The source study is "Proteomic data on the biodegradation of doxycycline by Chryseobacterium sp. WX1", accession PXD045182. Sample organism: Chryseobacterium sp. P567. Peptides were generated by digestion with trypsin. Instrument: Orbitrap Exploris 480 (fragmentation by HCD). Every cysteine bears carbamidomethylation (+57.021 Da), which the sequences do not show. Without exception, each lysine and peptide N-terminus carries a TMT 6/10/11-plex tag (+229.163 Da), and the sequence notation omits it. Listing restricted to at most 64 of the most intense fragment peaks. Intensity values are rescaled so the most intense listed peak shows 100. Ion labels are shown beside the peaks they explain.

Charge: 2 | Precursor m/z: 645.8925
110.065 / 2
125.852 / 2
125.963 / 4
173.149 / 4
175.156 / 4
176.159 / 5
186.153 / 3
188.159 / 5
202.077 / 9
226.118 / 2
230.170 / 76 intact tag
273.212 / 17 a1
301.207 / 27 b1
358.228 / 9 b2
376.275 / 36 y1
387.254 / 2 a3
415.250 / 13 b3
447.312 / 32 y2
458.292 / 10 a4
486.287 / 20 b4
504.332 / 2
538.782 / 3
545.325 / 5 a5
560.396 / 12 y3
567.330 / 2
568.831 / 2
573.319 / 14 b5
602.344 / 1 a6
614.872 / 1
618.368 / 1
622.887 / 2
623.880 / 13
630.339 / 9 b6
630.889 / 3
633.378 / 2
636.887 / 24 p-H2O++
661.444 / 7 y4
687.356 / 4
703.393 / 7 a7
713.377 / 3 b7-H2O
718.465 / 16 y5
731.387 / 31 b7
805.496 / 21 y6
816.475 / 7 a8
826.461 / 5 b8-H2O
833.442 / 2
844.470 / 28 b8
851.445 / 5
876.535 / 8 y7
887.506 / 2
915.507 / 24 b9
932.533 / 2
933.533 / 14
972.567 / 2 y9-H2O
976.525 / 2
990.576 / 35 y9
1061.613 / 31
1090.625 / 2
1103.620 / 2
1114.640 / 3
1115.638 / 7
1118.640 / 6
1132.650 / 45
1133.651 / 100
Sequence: AGGASGTIAK, confident, 99%
Modifications: only the fixed ones | Precursor error: -0.3 ppm | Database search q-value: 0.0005 | Measured neutral mass: 1289.770 Da | Residues the ladder does not order: none